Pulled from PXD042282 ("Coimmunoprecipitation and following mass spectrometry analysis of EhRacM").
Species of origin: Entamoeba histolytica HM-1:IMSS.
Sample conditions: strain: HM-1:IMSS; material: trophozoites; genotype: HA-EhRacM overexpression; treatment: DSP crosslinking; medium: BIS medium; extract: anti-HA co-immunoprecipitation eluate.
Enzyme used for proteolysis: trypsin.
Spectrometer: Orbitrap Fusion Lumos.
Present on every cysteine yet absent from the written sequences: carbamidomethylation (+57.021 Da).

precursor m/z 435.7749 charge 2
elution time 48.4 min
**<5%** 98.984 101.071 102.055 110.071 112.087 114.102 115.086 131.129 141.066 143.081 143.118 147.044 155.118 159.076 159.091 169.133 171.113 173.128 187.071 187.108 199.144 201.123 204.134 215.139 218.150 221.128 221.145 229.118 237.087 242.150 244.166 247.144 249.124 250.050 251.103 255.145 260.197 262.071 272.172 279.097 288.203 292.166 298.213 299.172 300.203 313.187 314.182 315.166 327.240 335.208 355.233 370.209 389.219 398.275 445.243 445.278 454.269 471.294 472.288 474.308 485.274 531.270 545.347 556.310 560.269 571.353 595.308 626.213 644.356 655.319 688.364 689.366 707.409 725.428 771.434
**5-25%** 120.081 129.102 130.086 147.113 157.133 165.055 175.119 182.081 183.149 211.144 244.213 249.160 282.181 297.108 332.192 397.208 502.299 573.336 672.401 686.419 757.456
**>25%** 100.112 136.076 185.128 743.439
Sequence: IALAGLQGK, secure
Precursor mass error: +2.1 ppm | Intensity explained: 30% | Bond coverage: 8 of 8 | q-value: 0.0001 | Protein match: DNA double-strand break repair Rad50 ATPase (EHI_022130, C4MAT9) | Measured neutral mass: 869.535 Da
Peak annotations:
mz,ion
101.071,immonium Q
129.102,y1-18
130.086,y1-17
147.113,y1
157.133,a2
185.128,b2
187.108,y2-17
204.134,y2
242.150,LAG internal
298.213,b3
299.172,GLQ internal
313.187,ALAG internal
314.182,y3-18
315.166,y3-17
332.192,y3
355.233,LAGL internal
370.209,AGLQ internal
445.278,y4
485.274,y5-17
502.299,y5
556.310,y6-17
573.336,y6
686.419,y7
707.409,b8-17
757.456,y8